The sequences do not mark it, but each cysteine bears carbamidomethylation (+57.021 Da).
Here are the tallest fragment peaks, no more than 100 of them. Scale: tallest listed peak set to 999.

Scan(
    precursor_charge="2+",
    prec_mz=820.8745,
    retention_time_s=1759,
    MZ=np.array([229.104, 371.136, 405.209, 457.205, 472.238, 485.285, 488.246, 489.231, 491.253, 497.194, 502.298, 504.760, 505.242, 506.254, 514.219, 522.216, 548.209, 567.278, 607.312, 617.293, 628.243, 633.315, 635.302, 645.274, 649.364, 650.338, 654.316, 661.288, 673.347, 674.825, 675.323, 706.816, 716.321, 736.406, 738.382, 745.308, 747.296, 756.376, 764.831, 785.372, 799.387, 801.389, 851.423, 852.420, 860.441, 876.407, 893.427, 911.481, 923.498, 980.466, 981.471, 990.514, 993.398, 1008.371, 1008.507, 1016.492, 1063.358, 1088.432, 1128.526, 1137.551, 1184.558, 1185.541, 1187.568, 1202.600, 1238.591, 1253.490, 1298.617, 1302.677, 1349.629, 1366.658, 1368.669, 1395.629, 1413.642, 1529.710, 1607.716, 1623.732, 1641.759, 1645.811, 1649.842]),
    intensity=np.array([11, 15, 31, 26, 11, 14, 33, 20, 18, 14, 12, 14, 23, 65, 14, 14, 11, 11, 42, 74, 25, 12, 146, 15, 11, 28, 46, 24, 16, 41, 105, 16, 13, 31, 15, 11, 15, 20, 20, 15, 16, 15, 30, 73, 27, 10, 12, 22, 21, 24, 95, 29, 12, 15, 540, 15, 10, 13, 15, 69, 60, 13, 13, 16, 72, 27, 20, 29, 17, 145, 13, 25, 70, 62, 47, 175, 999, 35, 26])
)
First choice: IDNNGFEDSFNLQK
Certainty: 90%
Matched intensity: 8%
Bonds covered: 10 of 13
Protein match: Eukaryotic translation initiation factor 5B (PDIGIT_LOCUS7114, A0A9W4UDN3)
Position in protein: 617-630
Organism: Periconia digitata
Order not fixed by the main ion series: I1-D2, L12-K14
Peak identities: 502.298 y4, 649.364 y5, 736.406 y6, 851.423 y7, 980.466 y8, 1184.558 y10, 1298.617 y11, 706.816 y12²⁺, 457.205 b4, 514.219 b5, 661.288 b6, 1253.490 b11, 1395.629 y12-NH3, 497.194 b5-NH3

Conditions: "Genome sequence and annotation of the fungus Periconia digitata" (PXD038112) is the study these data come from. In terms of species, the sample is from Periconia digitata. Sample conditions: strain: Y3 (CNCM I-4278); material: mycelium. For digestion, trypsin was used. For these measurements the instrument was timsTOF Pro.